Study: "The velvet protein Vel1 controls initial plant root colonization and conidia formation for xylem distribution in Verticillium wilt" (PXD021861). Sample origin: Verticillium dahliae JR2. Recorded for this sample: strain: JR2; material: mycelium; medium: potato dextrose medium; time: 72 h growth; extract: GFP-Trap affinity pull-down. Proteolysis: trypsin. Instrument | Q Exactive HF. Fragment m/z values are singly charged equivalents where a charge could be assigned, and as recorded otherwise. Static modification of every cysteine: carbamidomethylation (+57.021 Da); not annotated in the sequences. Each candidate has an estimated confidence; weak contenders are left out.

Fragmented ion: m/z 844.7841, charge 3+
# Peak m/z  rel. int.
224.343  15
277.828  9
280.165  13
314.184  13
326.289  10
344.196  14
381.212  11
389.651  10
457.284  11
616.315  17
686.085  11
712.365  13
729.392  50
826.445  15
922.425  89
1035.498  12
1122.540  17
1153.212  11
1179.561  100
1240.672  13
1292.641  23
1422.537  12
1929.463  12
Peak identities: y8 (922.425), y9 +I (1035.498), y10 +S (1122.540), y11 +G (1179.561), y12 +L (1292.641), b7 (729.392), b8 +P (826.445), b7-NH3 (712.365), internal PVF (344.196), internal PVFL (457.284)
Matches:
- TGNPVFLPISTLLGSIGNQEAFEK (0.90)
Modified residues: none; Monoisotopic mass: 2531.3272 Da; Intensity explained: 68%; Backbone bonds with an ion: 7 of 23; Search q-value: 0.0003; Neutral mass: 2531.330 Da